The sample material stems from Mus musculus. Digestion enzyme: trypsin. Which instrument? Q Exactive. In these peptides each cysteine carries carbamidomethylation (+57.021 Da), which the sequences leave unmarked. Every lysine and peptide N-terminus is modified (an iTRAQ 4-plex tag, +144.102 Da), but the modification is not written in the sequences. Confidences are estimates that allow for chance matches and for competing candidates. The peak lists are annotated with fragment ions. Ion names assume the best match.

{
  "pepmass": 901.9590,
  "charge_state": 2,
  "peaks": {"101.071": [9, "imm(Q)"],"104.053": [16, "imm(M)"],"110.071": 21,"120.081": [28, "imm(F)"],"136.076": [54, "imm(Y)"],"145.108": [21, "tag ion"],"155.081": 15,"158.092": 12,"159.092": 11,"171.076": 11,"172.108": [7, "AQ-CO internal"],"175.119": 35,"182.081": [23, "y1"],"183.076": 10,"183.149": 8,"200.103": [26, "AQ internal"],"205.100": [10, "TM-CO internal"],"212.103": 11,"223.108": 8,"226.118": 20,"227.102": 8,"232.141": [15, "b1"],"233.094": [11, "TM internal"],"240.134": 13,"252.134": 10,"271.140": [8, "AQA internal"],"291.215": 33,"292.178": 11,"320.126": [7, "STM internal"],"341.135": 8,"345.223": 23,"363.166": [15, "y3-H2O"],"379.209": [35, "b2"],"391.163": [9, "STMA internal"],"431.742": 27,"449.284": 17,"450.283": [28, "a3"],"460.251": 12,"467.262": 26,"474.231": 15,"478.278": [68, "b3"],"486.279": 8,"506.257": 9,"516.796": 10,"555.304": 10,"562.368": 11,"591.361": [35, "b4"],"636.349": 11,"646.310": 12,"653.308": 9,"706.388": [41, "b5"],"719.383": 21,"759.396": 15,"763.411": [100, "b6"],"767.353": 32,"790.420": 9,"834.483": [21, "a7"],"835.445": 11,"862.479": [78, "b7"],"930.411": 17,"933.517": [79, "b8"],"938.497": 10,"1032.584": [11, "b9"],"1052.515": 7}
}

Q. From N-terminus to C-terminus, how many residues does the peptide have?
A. It has 16 residues.

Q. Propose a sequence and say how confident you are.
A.
1. SFVLDGVAVSTMAQAY (confidence 99%)

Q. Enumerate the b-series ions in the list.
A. b1, b2, b3, b4, b5, b6, b7, b8 and b9.